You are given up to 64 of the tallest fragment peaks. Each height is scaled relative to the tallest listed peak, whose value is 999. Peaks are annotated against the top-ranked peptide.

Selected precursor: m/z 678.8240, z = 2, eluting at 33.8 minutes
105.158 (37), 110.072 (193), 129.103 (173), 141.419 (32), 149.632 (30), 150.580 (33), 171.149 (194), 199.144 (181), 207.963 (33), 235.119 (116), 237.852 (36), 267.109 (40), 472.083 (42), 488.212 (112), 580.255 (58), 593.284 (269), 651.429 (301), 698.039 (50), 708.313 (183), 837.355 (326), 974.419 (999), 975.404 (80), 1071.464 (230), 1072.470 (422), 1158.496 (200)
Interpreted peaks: 110.072 immonium H | 171.149 a2 | 199.144 b2 | 235.119 int. PH | 267.109 int. HE | 593.284 y4 | 708.313 y5 | 837.355 y6 | 974.419 y7 | 1071.464 y8 | 1158.496 y9
Plausible peptides:
1) VVSPHEDMRTW (confident, 99%)
Modified residues: none | Precursor mass error: +3.1 ppm | Backbone bonds with an ion: 6 of 10 | Source protein: Serine/threonine-protein kinase mTOR (MTOR, P42345) | Residues: 1643-1653 | Species: Homo sapiens | Measured neutral mass: 1355.633 Da | Order taken from the database: M8-W11

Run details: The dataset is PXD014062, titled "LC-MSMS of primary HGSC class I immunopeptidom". The sample comes from Homo sapiens. Tumor homogenized in CHAPS lysis buffer; MHC class I peptides immunoprecipitated with W6/32 antibody beads, dried; nano-LC C18 56-min gradient on Q Exactive HF, data-dependent top-20 MS/MS. Digestion protocol: none (no protease). Run on Q Exactive HF.